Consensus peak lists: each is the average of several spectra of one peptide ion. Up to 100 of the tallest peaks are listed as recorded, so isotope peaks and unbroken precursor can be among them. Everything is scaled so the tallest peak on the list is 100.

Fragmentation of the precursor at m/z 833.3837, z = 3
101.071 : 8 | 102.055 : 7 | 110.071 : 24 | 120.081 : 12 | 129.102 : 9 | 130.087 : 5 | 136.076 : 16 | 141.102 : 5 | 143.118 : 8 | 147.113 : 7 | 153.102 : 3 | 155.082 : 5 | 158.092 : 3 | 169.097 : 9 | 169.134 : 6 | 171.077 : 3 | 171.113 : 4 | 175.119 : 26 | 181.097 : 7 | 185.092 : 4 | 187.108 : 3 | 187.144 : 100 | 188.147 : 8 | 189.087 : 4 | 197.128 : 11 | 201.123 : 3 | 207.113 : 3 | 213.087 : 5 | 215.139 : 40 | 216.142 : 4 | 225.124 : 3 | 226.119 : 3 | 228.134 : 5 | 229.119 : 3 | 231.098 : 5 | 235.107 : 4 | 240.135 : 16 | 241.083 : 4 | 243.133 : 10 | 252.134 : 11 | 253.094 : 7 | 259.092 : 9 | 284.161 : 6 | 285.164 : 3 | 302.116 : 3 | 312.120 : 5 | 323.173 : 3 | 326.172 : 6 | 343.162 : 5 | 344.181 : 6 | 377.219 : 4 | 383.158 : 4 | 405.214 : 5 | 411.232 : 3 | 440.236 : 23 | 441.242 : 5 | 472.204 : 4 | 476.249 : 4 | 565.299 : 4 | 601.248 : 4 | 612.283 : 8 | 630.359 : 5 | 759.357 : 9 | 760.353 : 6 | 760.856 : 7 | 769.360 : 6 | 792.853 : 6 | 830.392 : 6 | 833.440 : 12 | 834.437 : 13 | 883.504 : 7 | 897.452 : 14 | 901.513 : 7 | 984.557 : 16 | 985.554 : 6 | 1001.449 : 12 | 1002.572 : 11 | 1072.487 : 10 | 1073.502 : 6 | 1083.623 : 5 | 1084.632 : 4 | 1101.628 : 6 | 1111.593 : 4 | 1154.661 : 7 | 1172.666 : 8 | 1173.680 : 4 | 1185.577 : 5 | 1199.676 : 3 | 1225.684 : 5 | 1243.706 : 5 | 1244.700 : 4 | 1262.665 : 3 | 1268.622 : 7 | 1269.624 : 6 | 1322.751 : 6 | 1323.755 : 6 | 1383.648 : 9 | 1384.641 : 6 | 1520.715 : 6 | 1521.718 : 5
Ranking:
#1 TLEEAEAAVHDM[Oxidation]LAGNAFGDAGHR | 90%
Mods: oxidation on M12 | Chemical formula: C104H160N32O38S | Explained intensity: 55% | Protein: Phosphoribosylamine--glycine ligase (purD, P15640) | Protein positions: 160-183 | Species: Escherichia coli | Order taken from the database: T1-L2, E4-V9, H10-M12, G15-N16, G19-D20, A21-H23
Peak labels:
102.055: imm E
110.071: imm H
120.081: imm F
143.118: int. AV-CO
158.092: y1-NH3
171.113: int. AV
175.119: y1
187.144: a2
188.147: a2 isotope
197.128: b2-H2O
215.139: b2
216.142: b2 isotope
225.124: int. LE-H2O
231.098: int. EE-CO
241.083: int. EE-H2O
243.133: int. LE
253.094: int. HD
259.092: int. EE
326.172: b3-H2O
343.162: int. AEAA
344.181: b3
440.236: y4
441.242: y4 isotope
612.283: y6
759.357: y7
760.353: y7 isotope
760.856: y15-CH4SO++
792.853: y15++
830.392: y8
1001.449: y10
1072.487: y11
1073.502: y11 isotope
1185.577: y12
1268.622: y13-CH4SO
1269.624: y13-CH4SO isotope
1383.648: y14-CH4SO
1384.641: y14-CH4SO isotope
1520.715: y15-CH4SO
1521.718: y15-CH4SO isotope

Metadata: The biological material was derived from Escherichia coli. The experiment used HCD for fragmentation.